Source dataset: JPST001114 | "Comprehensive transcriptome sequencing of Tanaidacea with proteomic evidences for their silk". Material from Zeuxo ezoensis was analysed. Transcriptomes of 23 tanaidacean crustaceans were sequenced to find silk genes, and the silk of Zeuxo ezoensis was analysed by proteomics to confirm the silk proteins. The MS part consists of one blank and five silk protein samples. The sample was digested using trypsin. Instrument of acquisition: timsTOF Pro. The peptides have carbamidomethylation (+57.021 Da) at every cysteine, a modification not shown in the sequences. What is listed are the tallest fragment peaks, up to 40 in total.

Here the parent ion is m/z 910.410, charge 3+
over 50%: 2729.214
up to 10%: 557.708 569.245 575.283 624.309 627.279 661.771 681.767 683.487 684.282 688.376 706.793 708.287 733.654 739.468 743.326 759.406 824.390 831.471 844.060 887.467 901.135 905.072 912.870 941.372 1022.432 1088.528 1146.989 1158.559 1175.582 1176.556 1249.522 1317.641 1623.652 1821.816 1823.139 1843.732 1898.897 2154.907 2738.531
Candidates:
- SN(deam)GYANSHASSATYAASNSGAALHGYAK (confidence 0.55)
- SNGYAN(deam)SHASSATYAASNSGAALHGYAK (confidence 0.10)
- anything else (confidence 0.35)
Positional isomers that this scan does not fully resolve.
Precursor neutral mass: 2728.208 Da
Annotated peaks, assuming the first:
* 575.283 = y5
* 688.376 = y6
* 759.406 = y7
* 887.467 = y9
* 1088.528 = y11
* 1175.582 = y12
* 1317.641 = y14
* 1249.522 = b13
* 706.793 = b14^2+
* 2154.907 = b23
* 1158.559 = y12-17
* 1623.652 = b17-18
* 912.870 = b19-18^2+
* 941.372 = b20-18^2+